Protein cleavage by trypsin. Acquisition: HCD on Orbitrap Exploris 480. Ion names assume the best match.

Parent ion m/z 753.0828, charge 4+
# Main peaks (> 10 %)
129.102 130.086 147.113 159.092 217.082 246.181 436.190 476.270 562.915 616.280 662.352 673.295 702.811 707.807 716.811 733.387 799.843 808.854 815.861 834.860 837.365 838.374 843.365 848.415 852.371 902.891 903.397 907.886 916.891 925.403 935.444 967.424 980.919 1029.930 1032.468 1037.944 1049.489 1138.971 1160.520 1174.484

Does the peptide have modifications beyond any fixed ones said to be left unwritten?
Negative.

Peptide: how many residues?
27 amino acid residues.

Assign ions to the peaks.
{"916.891": "b17++", "716.811": "b13++", "808.854": "b15++", "980.919": "b18++", "843.365": "b16-H2O++", "852.371": "b16++", "848.415": "y7", "935.444": "y8", "673.295": "b12++", "733.387": "y6", "662.352": "y5", "1049.489": "y9", "476.270": "y4", "159.092": "imm W", "799.843": "b15-H2O++", "246.181": "y2", "707.807": "b13-H2O++", "1037.944": "b19++", "1160.520": "y10-NH3", "129.102": "y1-H2O", "907.886": "b17-H2O++", "130.086": "y1-NH3", "1174.484": "b22++", "1138.971": "b21++", "147.113": "y1", "616.280": "b11++", "217.082": "SE internal", "1032.468": "y9-NH3"}

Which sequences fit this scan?
SDSQNERRSGNNSPSSEQNSDAWTEVK
Estimated confidence: 99%